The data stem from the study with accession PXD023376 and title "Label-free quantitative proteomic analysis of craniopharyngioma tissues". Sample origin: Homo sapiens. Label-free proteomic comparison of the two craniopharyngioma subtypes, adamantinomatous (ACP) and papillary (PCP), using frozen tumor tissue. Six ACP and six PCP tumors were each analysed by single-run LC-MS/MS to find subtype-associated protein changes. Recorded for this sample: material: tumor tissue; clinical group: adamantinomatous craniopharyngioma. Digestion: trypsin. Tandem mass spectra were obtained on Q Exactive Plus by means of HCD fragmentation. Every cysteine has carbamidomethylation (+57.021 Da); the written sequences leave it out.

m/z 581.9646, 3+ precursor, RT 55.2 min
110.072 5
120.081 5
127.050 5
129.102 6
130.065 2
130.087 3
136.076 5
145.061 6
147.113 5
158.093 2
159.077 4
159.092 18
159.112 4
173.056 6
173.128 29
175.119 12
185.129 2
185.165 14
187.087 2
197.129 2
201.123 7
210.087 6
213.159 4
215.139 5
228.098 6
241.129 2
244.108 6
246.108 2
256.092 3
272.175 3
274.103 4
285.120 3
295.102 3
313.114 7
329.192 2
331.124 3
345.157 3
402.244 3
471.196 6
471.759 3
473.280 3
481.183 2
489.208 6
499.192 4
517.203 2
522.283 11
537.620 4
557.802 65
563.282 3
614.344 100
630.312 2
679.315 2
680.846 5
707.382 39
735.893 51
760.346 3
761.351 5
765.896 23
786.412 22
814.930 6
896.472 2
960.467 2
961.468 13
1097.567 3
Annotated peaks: 175.12 is y1; 402.24 is y3; 786.41 is y7; 471.76 is y8++; 522.28 is y9++; 557.80 is y10++; 614.34 is y11++; 707.38 is y12++; 735.89 is y13++; 814.93 is y15++; 173.06 is b2; 274.10 is b3; 331.12 is b4; 517.20 is b5; 158.09 is y1-NH3; 1097.57 is y10-NH3; 256.09 is b3-H2O; 313.11 is b4-H2O; 499.19 is b5-H2O; 145.06 is a2; 246.11 is a3; 489.21 is a5; 159.08 is int GT; 185.13 is int IA; 244.11 is int GW; 329.19 is int ATR; 345.16 is int TGW; 159.09 is imm W
What it could be: {"DGTGWIATRPASEQVR": "99%"}
Modified residues: none | Chemical formula: C74H118N24O25 | Monoisotopic mass: 1742.8700 Da | Cleavages seen: 11 of 15 | Source protein: Immunoglobulin superfamily member 1 (IGSF1, Q8N6C5) | Taxon: Homo sapiens | Residues whose order the peaks leave open: P10-E13, Q14-V15